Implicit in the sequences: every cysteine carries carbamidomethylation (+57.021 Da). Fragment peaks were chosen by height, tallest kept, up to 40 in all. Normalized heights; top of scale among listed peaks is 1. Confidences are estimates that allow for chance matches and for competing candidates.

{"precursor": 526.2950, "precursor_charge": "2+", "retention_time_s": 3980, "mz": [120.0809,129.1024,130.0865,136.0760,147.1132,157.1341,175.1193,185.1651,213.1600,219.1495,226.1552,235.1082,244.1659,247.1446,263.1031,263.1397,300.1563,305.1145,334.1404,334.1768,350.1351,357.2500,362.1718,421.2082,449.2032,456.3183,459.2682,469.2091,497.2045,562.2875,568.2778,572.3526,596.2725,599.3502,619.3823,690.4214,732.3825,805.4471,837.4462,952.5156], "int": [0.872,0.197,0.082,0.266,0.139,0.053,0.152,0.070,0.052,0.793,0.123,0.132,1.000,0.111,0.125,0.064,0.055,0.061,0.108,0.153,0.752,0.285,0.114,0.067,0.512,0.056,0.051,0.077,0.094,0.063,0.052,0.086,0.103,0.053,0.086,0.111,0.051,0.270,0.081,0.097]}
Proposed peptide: VFDAYVLPK, firm
Modified residues: none; Formula: C52H78N10O13; Explained intensity: 89%; Neutral mass: 1050.575 Da; Order not shown by the fragments: none
Peak annotations:
120.0809	imm. F
129.1024	y1-18
130.0865	y1-17
136.0760	imm. Y
147.1132	y1
185.1651	VL-28 internal
213.1600	VL internal
219.1495	a2
226.1552	y2-18
235.1082	AY internal
244.1659	y2
247.1446	b2
263.1031	FD internal
263.1397	YV internal
334.1404	FDA internal
334.1768	a3
350.1351	DAY internal
357.2500	y3
362.1718	b3
449.2032	DAYV internal
456.3183	y4
497.2045	FDAY internal
568.2778	a5
596.2725	b5
619.3823	y5
690.4214	y6
805.4471	y7
952.5156	y8

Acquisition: Organism(s): Homo sapiens. Conditions of this sample: clinical group: histologically normal; time: fetal; material: liver; extract: basic reversed-phase peptide fractionation; method: basic reversed-phase fractionation, LTQ Orbitrap Elite; fraction: 01. The experiment used HCD for fragmentation.